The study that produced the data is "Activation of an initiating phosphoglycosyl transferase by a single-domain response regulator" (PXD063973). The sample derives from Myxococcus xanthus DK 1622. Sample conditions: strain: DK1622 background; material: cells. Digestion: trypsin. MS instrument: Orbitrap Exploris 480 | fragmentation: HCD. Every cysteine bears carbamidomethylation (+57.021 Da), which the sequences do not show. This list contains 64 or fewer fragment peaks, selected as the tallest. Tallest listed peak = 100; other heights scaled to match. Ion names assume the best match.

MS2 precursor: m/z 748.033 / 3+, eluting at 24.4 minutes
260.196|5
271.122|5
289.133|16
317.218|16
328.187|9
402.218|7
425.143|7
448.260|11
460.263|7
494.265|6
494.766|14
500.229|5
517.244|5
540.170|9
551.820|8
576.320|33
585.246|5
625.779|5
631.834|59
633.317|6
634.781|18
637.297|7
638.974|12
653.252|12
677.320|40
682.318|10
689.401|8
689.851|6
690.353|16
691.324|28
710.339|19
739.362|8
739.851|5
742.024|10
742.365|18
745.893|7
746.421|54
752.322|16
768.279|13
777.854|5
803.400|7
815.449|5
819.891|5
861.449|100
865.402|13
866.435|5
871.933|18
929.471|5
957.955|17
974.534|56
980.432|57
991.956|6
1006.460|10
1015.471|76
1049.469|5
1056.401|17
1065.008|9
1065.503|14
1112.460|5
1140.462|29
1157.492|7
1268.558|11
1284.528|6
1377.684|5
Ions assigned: 260.196 y2, 317.218 y3, 448.260 y4, 576.320 y6, 689.401 y7, 746.421 y8, 861.449 y9, 974.534 y10, 551.820 y11^2, 631.834 y12^2, 1377.684 y13, 745.893 y14^2, 803.400 y15^2, 871.933 y16^2, 957.955 y18^2, 638.974 y18^3, 1015.471 y19^2, 677.320 y19^3, 1065.008 y20^2, 710.339 y20^3, 328.187 b3, 637.297 b6, 752.322 b7, 865.402 b8, 980.432 b9, 1140.462 b10, 1268.558 b11, 634.781 b11^2, 691.324 b12^2, 991.956 b19^2, 1006.460 y19-H2O^2, 625.779 b11-H2O^2, 682.318 b12-H2O^2, 742.024 precursor-H2O^3, 742.365 precursor-NH3^3, 289.133 int. CK, 402.218 int. CKI, 425.143 int. DGDH, 517.244 int. IDCK, 1065.503 y20^2+i
Interpretation: LVDGDHDIDCKIDGIGAMGLK, probability 99%
Elemental formula: C94H156N26O33S2; Monoisotopic mass: 2241.0770 Da; Share of listed intensity explained: 82%; Bond coverage: 17 of 20; Source protein: Protein YjdM (MXAN_6155, Q1CZ87); Location: 86-106; Residues the ladder does not order: G4-D5, G16-A17, L20-K21